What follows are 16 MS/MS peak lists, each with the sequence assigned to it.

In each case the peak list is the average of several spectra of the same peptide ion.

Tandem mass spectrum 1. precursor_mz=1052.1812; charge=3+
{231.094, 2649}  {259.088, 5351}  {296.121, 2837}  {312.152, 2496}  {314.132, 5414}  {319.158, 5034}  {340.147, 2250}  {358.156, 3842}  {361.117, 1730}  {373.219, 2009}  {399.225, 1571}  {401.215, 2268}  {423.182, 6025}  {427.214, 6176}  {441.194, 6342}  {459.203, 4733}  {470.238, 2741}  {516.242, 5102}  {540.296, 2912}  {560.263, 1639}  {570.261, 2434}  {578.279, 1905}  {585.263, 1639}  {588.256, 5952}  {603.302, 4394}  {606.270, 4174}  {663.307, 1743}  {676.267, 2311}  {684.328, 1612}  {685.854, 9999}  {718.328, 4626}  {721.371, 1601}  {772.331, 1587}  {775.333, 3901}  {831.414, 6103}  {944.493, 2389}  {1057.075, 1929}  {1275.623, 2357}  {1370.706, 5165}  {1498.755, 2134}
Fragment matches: 319.158 (y3), 603.302 (y6), 718.328 (y7), 831.414 (y8), 944.493 (y9), 1370.706 (y13), 685.854 (y13²⁺), 721.371 (y14²⁺), 1498.755 (y15), 259.088 (b2), 358.156 (b3), 459.203 (b4), 606.270 (b5), 340.147 (b3-H2O), 441.194 (b4-H2O), 588.256 (b5-H2O), 231.094 (a2), 578.279 (a5), 296.121 (internal-PSE-H2O), 314.132 (internal-PSE), 401.215 (internal-PGFV), 427.214 (internal-PSEL), 516.242 (internal-PGFVD), 540.296 (internal-PSELI), 676.267 (internal-PGFVDC(cam))
Possible identities:
1. EEVTFPGFVDC(cam)VYLGAPSELILDNGLGDK - 0.90
Molecular formula: C142H216N32O47S
Explained intensity: 75%
Residues whose order the peaks leave open: P6-L14, P17-L20, N24-L26, G27-K29

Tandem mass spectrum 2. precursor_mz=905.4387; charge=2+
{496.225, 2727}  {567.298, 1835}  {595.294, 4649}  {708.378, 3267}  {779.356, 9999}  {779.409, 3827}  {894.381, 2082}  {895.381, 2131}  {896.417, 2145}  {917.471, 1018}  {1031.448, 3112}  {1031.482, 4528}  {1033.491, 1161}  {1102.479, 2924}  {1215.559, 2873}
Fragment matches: 779.356 (y7), 894.381 (y8), 1031.448 (y9), 1102.479 (y10), 1215.559 (y11), 496.225 (b5), 595.294 (b6), 708.378 (b7), 779.409 (b8), 1031.482 (b10), 567.298 (a6), 896.417 (p-H2O²⁺), 895.381 (y8 M+1)
Possible identities:
1. GLGMHVIAHDPYASADR - 0.90
Molecular formula: C78H120N24O24S
Explained intensity: 95%
Residues whose order the peaks leave open: G1-H5, P11-R17

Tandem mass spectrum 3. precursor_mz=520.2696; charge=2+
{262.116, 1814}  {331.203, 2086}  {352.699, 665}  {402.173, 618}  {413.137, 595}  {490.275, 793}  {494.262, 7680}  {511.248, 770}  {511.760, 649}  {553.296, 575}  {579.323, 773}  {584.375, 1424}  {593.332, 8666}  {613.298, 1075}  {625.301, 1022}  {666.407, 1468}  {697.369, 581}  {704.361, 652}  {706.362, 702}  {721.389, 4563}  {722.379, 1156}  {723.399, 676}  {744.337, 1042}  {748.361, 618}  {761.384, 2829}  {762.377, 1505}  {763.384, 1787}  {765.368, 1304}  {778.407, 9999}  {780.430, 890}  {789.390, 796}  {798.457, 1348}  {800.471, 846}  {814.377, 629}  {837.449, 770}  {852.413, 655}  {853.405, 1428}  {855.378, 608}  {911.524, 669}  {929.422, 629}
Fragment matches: 331.203 (y3), 494.262 (y4), 593.332 (y5), 721.389 (y6), 778.407 (y7), 262.116 (b3), 704.361 (y6-NH3), 761.384 (y7-NH3), 762.377 (y7-NH3 M+1)
Possible identities:
1. GGFGQVYVGR - 0.99
Molecular formula: C47H70N14O13
Explained intensity: 59%
Residues whose order the peaks leave open: G1-F3, V8-R10

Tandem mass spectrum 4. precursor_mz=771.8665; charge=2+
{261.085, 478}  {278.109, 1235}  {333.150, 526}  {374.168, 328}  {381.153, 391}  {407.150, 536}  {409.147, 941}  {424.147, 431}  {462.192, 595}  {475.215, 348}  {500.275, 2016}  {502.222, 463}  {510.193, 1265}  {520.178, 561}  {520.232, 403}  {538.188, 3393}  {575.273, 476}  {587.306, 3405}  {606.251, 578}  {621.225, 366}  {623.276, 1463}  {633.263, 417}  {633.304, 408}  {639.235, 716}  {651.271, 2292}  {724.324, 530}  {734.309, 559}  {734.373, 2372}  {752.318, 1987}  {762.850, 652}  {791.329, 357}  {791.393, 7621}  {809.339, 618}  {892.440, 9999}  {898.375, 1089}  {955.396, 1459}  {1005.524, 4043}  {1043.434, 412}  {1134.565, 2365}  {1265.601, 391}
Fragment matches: 500.275 (y4), 587.306 (y5), 734.373 (y6), 791.393 (y7), 892.440 (y8), 1005.524 (y9), 1134.565 (y10), 1265.601 (y11), 633.304 (y11²⁺), 278.109 (b3), 409.147 (b4), 538.188 (b5), 651.271 (b6), 752.318 (b7), 809.339 (b8), 1043.434 (b10), 520.178 (b5-H2O), 633.263 (b6-H2O), 734.309 (b7-H2O), 791.329 (b8-H2O), 381.153 (a4), 510.193 (a5), 623.276 (a6), 724.324 (a7), 762.850 (p-H2O²⁺), 261.085 (internal-ME), 374.168 (internal-MEI), 424.147 (internal-YME), 475.215 (internal-MEIT)
Possible identities:
1. GGYMEITGFSPEVR - 0.99
Molecular formula: C68H103N17O22S
Explained intensity: 88%
Residues whose order the peaks leave open: G1-Y3, P11-R14

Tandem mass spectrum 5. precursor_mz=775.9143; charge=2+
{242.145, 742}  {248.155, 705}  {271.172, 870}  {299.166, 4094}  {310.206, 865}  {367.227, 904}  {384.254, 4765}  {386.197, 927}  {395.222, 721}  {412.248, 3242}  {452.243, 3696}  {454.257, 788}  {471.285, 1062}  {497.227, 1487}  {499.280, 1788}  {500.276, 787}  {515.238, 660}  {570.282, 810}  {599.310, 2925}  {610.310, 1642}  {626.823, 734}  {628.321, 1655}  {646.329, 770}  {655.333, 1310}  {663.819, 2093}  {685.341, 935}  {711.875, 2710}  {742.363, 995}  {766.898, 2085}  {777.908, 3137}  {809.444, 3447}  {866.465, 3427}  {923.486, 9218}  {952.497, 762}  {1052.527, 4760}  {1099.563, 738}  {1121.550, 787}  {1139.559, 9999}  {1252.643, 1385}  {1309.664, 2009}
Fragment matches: 248.155 (y2), 395.222 (y3), 452.243 (y4), 599.310 (y5), 809.444 (y7), 866.465 (y8), 923.486 (y9), 1052.527 (y10), 1139.559 (y11), 570.282 (y11²⁺), 1252.643 (y12), 626.823 (y12²⁺), 1309.664 (y13), 655.333 (y13²⁺), 711.875 (y14²⁺), 242.145 (b3), 299.166 (b4), 412.248 (b5), 499.280 (b6), 628.321 (b7), 685.341 (b8), 742.363 (b9), 952.497 (b11), 1099.563 (b12), 1121.550 (y11-H2O), 646.329 (y13-H2O²⁺), 610.310 (b7-H2O), 271.172 (a4), 384.254 (a5), 471.285 (a6), 766.898 (p-H2O²⁺), 500.276 (b6 M+1)
Possible identities:
1. GALGLSEGGPLFGFTK - 0.99
Molecular formula: C72H111N17O21
Explained intensity: 87%
Residues whose order the peaks leave open: G1-A2, P10-L11, T15-K16

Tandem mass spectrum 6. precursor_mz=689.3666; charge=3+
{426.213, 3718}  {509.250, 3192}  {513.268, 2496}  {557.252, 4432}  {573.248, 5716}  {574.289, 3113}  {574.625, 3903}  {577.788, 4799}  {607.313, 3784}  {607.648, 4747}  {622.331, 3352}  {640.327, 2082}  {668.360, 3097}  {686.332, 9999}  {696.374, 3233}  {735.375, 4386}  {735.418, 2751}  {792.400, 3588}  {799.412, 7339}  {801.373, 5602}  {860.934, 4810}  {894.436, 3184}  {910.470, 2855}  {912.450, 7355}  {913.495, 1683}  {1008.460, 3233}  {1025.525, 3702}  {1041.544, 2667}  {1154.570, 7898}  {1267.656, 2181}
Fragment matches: 426.213 (y3), 573.248 (y4), 686.332 (y5), 799.412 (y6), 1041.544 (y8), 735.375 (y12²⁺), 792.400 (y13²⁺), 860.934 (y14²⁺), 574.289 (y14³⁺), 910.470 (y15²⁺), 607.313 (y15³⁺), 640.327 (y16³⁺), 696.374 (b6), 912.450 (b8), 1025.525 (b9), 513.268 (b9²⁺), 1154.570 (b10), 577.788 (b10²⁺), 1267.656 (b11), 509.250 (y4-CH4SO), 622.331 (y5-CH4SO), 735.418 (y6-CH4SO), 894.436 (b8-H2O), 574.625 (y14³⁺ M+1), 607.648 (y15³⁺ M+1)
Possible identities:
1. FVVHNVSELELLLM(ox)HNR - 0.99
Molecular formula: C92H148N26O26S
Explained intensity: 86%
Residues whose order the peaks leave open: S7-E8, H15-R17

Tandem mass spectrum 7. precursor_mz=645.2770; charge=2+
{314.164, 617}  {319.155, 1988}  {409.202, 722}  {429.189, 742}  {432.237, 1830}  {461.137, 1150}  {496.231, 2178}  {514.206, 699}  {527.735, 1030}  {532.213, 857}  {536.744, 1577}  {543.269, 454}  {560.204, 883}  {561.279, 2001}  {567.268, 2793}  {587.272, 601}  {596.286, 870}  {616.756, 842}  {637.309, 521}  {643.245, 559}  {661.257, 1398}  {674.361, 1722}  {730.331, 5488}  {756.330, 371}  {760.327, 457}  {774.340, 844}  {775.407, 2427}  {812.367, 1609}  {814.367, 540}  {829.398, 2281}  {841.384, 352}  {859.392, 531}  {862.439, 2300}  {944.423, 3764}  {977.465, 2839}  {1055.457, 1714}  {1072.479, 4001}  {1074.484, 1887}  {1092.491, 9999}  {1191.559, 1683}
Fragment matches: 409.202 (y3), 496.231 (y4), 567.268 (y5), 730.331 (y6), 829.398 (y7), 944.423 (y8), 1072.479 (y9), 536.744 (y9²⁺), 616.756 (y10²⁺), 461.137 (b4), 560.204 (b5), 812.367 (y7-NH3), 1055.457 (y9-NH3), 527.735 (y9-H2O²⁺), 532.213 (a5)
Possible identities:
1. GC(cam)QDVYASFDK - 0.99
Molecular formula: C55H80N14O20S
Explained intensity: 45%
Residues whose order the peaks leave open: F9-K11

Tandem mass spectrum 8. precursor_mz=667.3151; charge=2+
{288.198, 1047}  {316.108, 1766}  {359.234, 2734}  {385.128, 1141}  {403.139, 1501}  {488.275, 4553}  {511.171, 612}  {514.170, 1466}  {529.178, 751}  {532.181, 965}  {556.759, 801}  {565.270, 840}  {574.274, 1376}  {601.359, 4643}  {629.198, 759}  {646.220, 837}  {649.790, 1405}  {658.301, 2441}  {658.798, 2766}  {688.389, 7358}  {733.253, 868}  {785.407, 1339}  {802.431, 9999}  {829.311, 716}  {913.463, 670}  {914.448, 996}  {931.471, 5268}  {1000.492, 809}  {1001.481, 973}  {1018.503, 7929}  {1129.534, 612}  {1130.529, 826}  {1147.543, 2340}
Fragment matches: 288.198 (y2), 359.234 (y3), 488.275 (y4), 601.359 (y5), 688.389 (y6), 802.431 (y7), 931.471 (y8), 1018.503 (y9), 1147.543 (y10), 574.274 (y10²⁺), 316.108 (b3), 403.139 (b4), 532.181 (b5), 646.220 (b6), 733.253 (b7), 785.407 (y7-NH3), 913.463 (y8-H2O), 914.448 (y8-NH3), 1000.492 (y9-H2O), 1001.481 (y9-NH3), 1129.534 (y10-H2O), 565.270 (y10-H2O²⁺), 385.128 (b4-H2O), 514.170 (b5-H2O), 629.198 (b6-NH3), 829.311 (b8-NH3), 658.301 (p-H2O²⁺), 658.798 (p-NH3²⁺), 1130.529 (y10-H2O M+1)
Possible identities:
1. GEESENSLEALR - 0.99
Molecular formula: C53H88N16O24
Explained intensity: 95%
Residues whose order the peaks leave open: G1-E2, L11-R12

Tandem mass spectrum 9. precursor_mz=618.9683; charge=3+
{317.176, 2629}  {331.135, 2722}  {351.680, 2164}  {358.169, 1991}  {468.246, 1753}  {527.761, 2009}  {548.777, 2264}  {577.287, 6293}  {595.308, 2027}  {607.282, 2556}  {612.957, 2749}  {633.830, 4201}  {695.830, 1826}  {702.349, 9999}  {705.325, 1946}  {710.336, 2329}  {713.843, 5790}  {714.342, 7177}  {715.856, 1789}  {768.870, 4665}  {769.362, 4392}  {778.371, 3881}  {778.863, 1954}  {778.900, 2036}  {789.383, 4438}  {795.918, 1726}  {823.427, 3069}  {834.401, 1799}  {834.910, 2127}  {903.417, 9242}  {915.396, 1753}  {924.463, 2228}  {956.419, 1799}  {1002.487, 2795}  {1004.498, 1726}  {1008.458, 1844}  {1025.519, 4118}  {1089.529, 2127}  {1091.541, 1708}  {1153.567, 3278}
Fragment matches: 595.308 (y4), 710.336 (y5), 823.427 (y6), 924.463 (y7), 1025.519 (y8), 548.777 (y9²⁺), 1153.567 (y10), 577.287 (y10²⁺), 633.830 (y11²⁺), 713.843 (y12²⁺), 778.371 (y13²⁺), 834.910 (y14²⁺), 705.325 (y12-NH3²⁺), 769.362 (y13-H2O²⁺), 612.957 (p-H2O³⁺), 331.135 (internal-C(cam)IG), 714.342 (y12²⁺ M+1), 778.863 (y13²⁺ M+1)
Possible identities:
1. GELQ(deam)C(cam)IGATTLDEYRK - 0.99
Molecular formula: C78H127N21O29S
Explained intensity: 49%
Residues whose order the peaks leave open: G1-E2, E13-K16

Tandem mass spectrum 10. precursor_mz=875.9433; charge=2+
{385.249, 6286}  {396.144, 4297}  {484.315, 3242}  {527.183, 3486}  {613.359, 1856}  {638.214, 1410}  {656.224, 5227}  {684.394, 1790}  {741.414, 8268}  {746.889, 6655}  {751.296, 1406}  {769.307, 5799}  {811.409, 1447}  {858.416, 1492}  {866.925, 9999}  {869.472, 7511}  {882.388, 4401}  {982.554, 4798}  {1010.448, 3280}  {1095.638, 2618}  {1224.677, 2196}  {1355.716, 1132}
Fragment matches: 385.249 (y3), 484.315 (y4), 613.359 (y5), 684.394 (y6), 741.414 (y7), 869.472 (y8), 982.554 (y9), 1095.638 (y10), 1224.677 (y11), 1355.716 (y12), 746.889 (y13²⁺), 811.409 (y14²⁺), 396.144 (b3), 527.183 (b4), 656.224 (b5), 769.307 (b6), 882.388 (b7), 1010.448 (b8), 638.214 (b5-H2O), 751.296 (b6-H2O), 866.925 (p-H2O²⁺)
Possible identities:
1. EEHMELLQGAEVPLR - 0.99
Molecular formula: C75H123N21O25S
Explained intensity: 98%
Residues whose order the peaks leave open: P13-R15

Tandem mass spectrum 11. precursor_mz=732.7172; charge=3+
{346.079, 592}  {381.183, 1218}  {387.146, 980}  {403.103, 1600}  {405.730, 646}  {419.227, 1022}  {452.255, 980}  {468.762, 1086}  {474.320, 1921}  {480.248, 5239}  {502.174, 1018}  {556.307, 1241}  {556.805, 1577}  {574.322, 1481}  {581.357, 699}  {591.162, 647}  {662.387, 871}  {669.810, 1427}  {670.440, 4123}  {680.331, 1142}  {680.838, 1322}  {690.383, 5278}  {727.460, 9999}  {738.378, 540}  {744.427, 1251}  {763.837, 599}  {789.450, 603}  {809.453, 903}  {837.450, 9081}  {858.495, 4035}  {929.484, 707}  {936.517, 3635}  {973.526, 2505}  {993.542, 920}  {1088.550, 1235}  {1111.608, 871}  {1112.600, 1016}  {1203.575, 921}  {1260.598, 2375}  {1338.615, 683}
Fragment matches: 474.320 (y4), 670.440 (y6), 727.460 (y7), 858.495 (y8), 973.526 (y9), 1088.550 (y10), 1203.575 (y11), 1260.598 (y12), 680.331 (y13²⁺), 381.183 (b4), 480.248 (b5), 690.383 (b7), 837.450 (b8), 419.227 (b8²⁺), 936.517 (b9), 468.762 (b9²⁺), 993.542 (b10), 1338.615 (b13), 669.810 (b13²⁺), 763.837 (b15²⁺), 452.255 (a5), 662.387 (a7), 809.453 (a8), 346.079 (internal-DDD), 387.146 (internal-VGDD), 403.103 (internal-GDDD), 680.838 (y13²⁺ M+1)
Possible identities:
1. GSVHVPLFVGDDDMGPVTLLK - 0.99
Molecular formula: C99H158N24O30S
Explained intensity: 84%
Residues whose order the peaks leave open: G1-H4, P6-L7, P16-V17, T18-K21

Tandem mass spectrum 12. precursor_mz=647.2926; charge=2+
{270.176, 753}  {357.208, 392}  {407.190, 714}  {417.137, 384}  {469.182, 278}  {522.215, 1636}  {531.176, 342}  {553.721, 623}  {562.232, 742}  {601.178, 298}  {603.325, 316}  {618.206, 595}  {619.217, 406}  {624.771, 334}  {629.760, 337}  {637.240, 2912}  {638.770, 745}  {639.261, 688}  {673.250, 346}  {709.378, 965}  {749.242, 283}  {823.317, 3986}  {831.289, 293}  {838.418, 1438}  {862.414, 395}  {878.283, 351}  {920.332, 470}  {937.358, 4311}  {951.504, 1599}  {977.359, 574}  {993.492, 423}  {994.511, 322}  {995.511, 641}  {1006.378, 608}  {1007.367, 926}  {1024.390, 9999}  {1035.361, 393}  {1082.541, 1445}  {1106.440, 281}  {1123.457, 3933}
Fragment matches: 407.190 (y3), 522.215 (y4), 637.240 (y5), 823.317 (y6), 937.358 (y7), 469.182 (y7²⁺), 1024.390 (y8), 1123.457 (y9), 562.232 (y9²⁺), 270.176 (b3), 357.208 (b4), 920.332 (y7-NH3), 1006.378 (y8-H2O), 1007.367 (y8-NH3), 553.721 (y9-NH3²⁺), 638.770 (p-NH3²⁺), 417.137 (internal-WDD), 531.176 (internal-NWDD), 639.261 (p-NH3²⁺ M+1)
Possible identities:
1. GIVSNWDDMEK - 0.99
Molecular formula: C55H84N14O20S
Explained intensity: 74%
Residues whose order the peaks leave open: G1-I2, M9-K11

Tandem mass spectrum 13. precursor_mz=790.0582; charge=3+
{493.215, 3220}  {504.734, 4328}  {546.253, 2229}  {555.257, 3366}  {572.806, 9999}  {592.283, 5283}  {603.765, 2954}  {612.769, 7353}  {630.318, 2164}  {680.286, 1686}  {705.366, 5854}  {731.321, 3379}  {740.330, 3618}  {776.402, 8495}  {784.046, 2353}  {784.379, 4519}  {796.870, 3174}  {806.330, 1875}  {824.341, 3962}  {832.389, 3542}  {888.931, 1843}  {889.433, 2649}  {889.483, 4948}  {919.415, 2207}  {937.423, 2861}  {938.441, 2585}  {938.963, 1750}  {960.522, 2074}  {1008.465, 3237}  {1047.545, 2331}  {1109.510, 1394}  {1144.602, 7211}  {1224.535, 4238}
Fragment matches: 493.215 (y3), 592.283 (y4), 705.366 (y5), 776.402 (y6), 889.483 (y7), 960.522 (y8), 1047.545 (y9), 1144.602 (y10), 572.806 (y10²⁺), 630.318 (y11²⁺), 680.286 (b6), 824.341 (b8), 937.423 (b9), 1008.465 (b10), 504.734 (b10²⁺), 1109.510 (b11), 555.257 (b11²⁺), 1224.535 (b12), 612.769 (b12²⁺), 740.330 (b15²⁺), 796.870 (b16²⁺), 832.389 (b17²⁺), 888.931 (b18²⁺), 806.330 (b8-H2O), 919.415 (b9-H2O), 546.253 (b11-H2O²⁺), 603.765 (b12-H2O²⁺), 731.321 (b15-H2O²⁺), 784.046 (p-H2O³⁺), 784.379 (p-NH3³⁺), 889.433 (b18²⁺ M+1), 938.441 (b9 M+1)
Possible identities:
1. EGHQDIGSIATDPSAIAIVC(cam)WK - 0.99
Molecular formula: C103H162N28O34S
Explained intensity: 99%
Residues whose order the peaks leave open: E1-I6, G7-S8, C20-K22

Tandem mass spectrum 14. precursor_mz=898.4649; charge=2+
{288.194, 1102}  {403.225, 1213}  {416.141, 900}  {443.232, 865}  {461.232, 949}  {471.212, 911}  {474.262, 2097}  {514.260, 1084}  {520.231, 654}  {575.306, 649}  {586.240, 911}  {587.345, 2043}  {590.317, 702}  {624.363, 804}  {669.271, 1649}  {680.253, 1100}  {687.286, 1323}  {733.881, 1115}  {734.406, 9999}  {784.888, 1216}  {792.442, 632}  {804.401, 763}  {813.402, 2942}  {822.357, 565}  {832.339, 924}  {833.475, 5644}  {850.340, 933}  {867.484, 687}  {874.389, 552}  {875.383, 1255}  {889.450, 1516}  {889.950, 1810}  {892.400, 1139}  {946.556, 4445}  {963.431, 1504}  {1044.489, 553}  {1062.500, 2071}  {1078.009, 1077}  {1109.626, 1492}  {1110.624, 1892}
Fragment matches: 288.194 (y2), 403.225 (y3), 474.262 (y4), 587.345 (y5), 734.406 (y6), 833.475 (y7), 946.556 (y8), 1109.626 (y9), 784.888 (y14²⁺), 813.402 (y15²⁺), 471.212 (b6), 586.240 (b7), 687.286 (b8), 850.340 (b9), 963.431 (b10), 1062.500 (b11), 804.401 (y15-H2O²⁺), 669.271 (b8-H2O), 832.339 (b9-H2O), 1044.489 (b11-H2O), 822.357 (a9), 889.450 (p-H2O²⁺), 889.950 (p-NH3²⁺), 1110.624 (y9 M+1)
Possible identities:
1. GLGAGDDTYLVFLADLR - 0.99
Molecular formula: C81H126N20O26
Explained intensity: 78%
Residues whose order the peaks leave open: G1-L2, A4-D6, L16-R17

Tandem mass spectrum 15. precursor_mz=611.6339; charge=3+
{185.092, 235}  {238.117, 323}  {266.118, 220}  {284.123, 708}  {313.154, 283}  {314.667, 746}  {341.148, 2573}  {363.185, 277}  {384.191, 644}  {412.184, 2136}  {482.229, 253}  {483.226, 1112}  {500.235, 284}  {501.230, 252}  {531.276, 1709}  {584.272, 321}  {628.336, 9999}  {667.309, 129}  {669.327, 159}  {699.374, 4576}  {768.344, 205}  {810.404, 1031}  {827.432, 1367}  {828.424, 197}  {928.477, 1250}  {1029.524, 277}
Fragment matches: 363.185 (y3), 531.276 (y5), 628.336 (y6), 314.667 (y6²⁺), 699.374 (y7), 827.432 (y8), 928.477 (y9), 1029.524 (y10), 501.230 (b6), 810.404 (y8-NH3), 284.123 (b3-H2O), 341.148 (b4-H2O), 412.184 (b5-H2O), 483.226 (b6-H2O), 584.272 (b7-H2O), 482.229 (internal-PPASE), 828.424 (y8 M+1)
Possible identities:
1. ETAGAATTTTTQAPPASEK - 0.90
Molecular formula: C75H125N21O32
Explained intensity: 92%
Residues whose order the peaks leave open: E1-A6, P15-A16, S17-K19

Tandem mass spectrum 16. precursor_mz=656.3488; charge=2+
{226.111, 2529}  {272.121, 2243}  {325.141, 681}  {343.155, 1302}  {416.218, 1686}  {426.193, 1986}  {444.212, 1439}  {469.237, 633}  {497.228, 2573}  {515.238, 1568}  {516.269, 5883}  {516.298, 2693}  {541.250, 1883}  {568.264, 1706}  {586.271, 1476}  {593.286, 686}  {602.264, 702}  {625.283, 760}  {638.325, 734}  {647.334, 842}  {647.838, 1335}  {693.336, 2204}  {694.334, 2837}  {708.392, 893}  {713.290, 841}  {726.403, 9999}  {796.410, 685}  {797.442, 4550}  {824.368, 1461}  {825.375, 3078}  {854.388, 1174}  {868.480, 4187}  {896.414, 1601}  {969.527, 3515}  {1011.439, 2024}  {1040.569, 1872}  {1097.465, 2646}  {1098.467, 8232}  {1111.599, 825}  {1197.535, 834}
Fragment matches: 516.269 (y5), 726.403 (y7), 797.442 (y8), 868.480 (y9), 969.527 (y10), 1040.569 (y11), 1111.599 (y12), 272.121 (b3), 343.155 (b4), 444.212 (b5), 515.238 (b6), 586.271 (b7), 796.410 (b9), 708.392 (y7-H2O), 325.141 (b4-H2O), 426.193 (b5-H2O), 497.228 (b6-H2O), 568.264 (b7-H2O), 647.334 (p-H2O²⁺), 647.838 (p-NH3²⁺)
Possible identities:
1. EAAATAAPLPSQGK - 0.99
Molecular formula: C56H94N16O20
Explained intensity: 56%
Residues whose order the peaks leave open: E1-A2, P8-L9, P10-K14

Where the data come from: Species of origin: Zea mays. Note that fragmentation was by CID.